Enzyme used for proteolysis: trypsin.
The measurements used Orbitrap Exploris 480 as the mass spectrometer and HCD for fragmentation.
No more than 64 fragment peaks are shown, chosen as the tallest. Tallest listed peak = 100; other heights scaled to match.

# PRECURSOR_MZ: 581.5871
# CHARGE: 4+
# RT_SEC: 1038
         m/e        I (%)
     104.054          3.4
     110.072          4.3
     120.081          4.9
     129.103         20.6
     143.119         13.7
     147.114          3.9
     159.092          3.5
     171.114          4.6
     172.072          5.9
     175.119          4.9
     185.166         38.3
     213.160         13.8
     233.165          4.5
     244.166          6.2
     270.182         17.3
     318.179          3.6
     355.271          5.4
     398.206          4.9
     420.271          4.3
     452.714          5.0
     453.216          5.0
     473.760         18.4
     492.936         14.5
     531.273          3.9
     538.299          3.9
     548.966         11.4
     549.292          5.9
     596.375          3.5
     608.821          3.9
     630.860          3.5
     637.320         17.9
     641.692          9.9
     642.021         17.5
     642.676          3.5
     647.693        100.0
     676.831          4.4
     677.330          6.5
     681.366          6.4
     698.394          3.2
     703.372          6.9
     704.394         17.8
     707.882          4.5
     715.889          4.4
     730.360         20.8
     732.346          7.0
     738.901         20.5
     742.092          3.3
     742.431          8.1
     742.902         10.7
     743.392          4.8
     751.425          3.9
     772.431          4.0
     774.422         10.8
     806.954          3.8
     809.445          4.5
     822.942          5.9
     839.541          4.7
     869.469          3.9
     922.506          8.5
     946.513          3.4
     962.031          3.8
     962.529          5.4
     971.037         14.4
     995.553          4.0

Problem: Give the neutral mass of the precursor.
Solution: It is 2322.319 Da, since (m/z − 1.00728) × 4 gives that value.

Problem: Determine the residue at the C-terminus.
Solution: Lysine [K].

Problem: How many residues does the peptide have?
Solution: 21 residues long.

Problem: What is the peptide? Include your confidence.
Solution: VIGLPGDKIQIKDHKTYVNGK
Probability: 0.99
Next best: none

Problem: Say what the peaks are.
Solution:
* 647.69 = y_17³⁺
* 185.17 = a_2
* 129.10 = y_1-H2O
* 473.76 = y_8²⁺
* 704.39 = y_19³⁺
* 270.18 = b_3
* 971.04 = y_17²⁺
* 213.16 = b_2
* 143.12 = int IG-CO
* 922.51 = y_16²⁺
* 742.43 = y_20³⁺ M+1
* 681.37 = y_6
* 172.07 = int NG
* 962.53 = y_17-NH3²⁺
* 398.21 = int PGDK
* 171.11 = int IG
* 809.45 = y_7
* 715.89 = y_12²⁺
* 110.07 = Imm-H
* 772.43 = y_13²⁺
* 147.11 = y_1
* 531.27 = y_9²⁺
* 962.03 = y_17-H2O²⁺
* 318.18 = y_3
* 946.51 = y_8
* 742.09 = y_20³⁺

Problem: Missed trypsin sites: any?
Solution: Missed after K8, K12 and K15; count 3.

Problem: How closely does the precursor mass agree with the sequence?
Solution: The mass error is +5.7 ppm, as the calculated m/z is 581.5838.

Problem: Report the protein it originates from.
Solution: Signal peptidase I (DEACI_2613, A0A8S0WGJ5), residues 93 to 113.